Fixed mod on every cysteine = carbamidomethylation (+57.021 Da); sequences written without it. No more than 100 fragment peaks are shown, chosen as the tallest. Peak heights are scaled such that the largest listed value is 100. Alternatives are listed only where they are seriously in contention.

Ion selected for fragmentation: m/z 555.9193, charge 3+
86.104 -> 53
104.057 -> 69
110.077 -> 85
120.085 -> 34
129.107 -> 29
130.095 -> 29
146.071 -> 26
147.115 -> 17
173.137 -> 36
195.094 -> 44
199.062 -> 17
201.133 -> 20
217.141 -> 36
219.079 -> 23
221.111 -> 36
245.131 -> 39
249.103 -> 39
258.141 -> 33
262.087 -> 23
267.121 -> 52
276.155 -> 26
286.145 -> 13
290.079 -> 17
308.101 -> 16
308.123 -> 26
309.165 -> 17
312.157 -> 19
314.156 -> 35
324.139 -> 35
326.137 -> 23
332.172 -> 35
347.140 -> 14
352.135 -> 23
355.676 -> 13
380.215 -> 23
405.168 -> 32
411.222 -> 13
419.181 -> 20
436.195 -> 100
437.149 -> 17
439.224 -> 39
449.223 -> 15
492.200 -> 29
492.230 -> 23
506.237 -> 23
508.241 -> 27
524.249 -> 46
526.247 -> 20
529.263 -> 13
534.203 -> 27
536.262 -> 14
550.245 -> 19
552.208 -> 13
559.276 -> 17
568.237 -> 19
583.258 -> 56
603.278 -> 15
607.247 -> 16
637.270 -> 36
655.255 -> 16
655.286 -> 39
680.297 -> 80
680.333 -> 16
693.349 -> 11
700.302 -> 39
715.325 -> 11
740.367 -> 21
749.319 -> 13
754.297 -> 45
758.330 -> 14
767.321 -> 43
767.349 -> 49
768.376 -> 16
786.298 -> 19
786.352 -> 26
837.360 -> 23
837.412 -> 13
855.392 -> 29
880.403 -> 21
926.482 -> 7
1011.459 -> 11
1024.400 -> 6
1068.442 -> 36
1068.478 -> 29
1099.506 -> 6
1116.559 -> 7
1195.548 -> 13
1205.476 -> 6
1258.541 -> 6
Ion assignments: 147.115 = y1 +K; 276.155 = y2 +E; 436.195 = y3 +C; 583.258 = y4 +F; 680.297 = y5 +P; 767.349 = y6 +S; 880.403 = y7 +I; 1011.459 = y8 +M; 506.237 = y8++; 1068.478 = y9 +G; 603.278 = y10++ +H; 219.079 = b2 +MS; 332.172 = b3 +L; 655.286 = b6 +EHG; 786.352 = b7 +M; 258.141 = y2-H2O; 749.319 = y6-H2O; 526.247 = y9-NH3++; 715.325 = y12-H2O++; 314.156 = b3-H2O; 637.270 = b6-H2O; 104.057 = a1; 758.330 = a7; 550.245 = precursor-NH3+++; 437.149 = FCE internal; 492.200 = SPFC internal; 534.203 = PFCE internal
Top hit: MSLEHGMISPFCEK
Confidence: 99%
Runners-up: none
Modifications: only the fixed ones | Elemental formula: C71H112N18O22S3 | Theoretical neutral mass: 1664.7361 Da | Intensity explained: 36% | Bonds covered: 12 of 13 | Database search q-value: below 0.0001 | Residues the ladder does not order: M1-S2

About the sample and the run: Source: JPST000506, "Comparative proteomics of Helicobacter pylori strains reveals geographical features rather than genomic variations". Conditions of this sample: organism: Helicobacter pylori. Cleaved with trypsin.